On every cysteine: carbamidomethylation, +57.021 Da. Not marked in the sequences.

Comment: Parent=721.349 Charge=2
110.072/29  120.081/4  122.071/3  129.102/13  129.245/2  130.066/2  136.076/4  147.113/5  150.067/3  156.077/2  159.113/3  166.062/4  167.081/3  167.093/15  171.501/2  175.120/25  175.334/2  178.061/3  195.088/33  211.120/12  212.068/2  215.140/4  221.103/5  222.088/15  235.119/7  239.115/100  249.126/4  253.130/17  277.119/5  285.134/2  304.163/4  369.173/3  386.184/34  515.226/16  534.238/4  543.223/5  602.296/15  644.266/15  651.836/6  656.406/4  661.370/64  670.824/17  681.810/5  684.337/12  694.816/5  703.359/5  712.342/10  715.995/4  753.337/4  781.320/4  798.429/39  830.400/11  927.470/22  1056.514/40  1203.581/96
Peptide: THFEEHPLFER
Estimated probability: 99%
Chemical formula: C66H92N18O19
Monoisotopic mass: 1440.6786 Da
Matched intensity: 74%
Bond coverage: 8 of 10
Precursor neutral mass: 1440.683 Da
What each peak is:
| m/z | ion |
|---|---|
| 110.072 | H immonium |
| 120.081 | F immonium |
| 175.120 | y1 |
| 211.120 | a2 |
| 221.103 | b2-H2O |
| 235.119 | HP internal |
| 239.115 | b2 |
| 249.126 | FE-CO internal |
| 277.119 | FE internal |
| 285.134 | HF internal |
| 304.163 | y2 |
| 386.184 | b3 |
| 515.226 | b4 |
| 543.223 | HFEE internal |
| 602.296 | y9 2+ |
| 644.266 | b5 |
| 661.370 | y5 |
| 670.824 | y10 2+ |
| 712.342 | p-H2O 2+ |
| 798.429 | y6 |
| 927.470 | y7 |
| 1056.514 | y8 |
| 1203.581 | y9 |

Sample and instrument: Organism(s): Homo sapiens. Fragmentation = HCD.